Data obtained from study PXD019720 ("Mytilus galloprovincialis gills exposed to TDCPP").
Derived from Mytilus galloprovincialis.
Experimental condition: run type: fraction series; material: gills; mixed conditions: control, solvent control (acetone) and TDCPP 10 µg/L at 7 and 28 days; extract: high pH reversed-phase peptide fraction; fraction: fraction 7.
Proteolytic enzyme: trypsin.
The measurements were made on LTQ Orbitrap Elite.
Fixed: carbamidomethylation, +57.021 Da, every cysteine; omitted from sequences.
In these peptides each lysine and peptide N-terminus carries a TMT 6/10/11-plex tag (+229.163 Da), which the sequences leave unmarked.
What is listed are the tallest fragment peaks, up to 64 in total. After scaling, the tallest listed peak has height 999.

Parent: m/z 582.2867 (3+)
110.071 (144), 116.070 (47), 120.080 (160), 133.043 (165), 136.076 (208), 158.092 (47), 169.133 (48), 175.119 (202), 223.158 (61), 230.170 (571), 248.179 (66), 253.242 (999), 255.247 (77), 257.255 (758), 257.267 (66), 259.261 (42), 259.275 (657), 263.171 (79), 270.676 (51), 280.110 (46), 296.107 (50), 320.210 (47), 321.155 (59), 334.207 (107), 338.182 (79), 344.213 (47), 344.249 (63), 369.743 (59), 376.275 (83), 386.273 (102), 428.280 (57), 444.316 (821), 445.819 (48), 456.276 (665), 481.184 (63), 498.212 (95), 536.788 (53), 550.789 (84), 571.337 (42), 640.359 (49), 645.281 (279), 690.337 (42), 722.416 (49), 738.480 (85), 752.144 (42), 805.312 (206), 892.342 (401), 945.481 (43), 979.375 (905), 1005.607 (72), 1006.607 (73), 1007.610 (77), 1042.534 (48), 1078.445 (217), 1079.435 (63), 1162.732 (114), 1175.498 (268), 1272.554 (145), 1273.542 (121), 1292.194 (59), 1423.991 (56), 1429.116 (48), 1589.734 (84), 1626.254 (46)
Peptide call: RSPPVSSCFCYR (prob. 0.99)
Modifications: only the fixed ones | Molecular formula: C72[13C]4H118N21[15N]O21S2 | Calculated monoisotopic mass: 1743.8388 Da | Species: Mytilus galloprovincialis | Neutral mass: 1743.838 Da | Stretches of unproven order: none
Marked peaks:
ion	m/z
imm(F)	120.080
imm(C(cam))	133.043
imm(Y)	136.076
y_1-NH3	158.092
y_1	175.119
whole tag	230.170
y_2-NH3	321.155
b_4++	334.207
y_2	338.182
b_1	386.273
b_2-NH3	456.276
y_3-NH3	481.184
y_3	498.212
b_8++	550.789
y_4	645.281
y_5	805.312
y_6	892.342
y_7	979.375
y_8	1078.445
y_9	1175.498
y_10	1272.554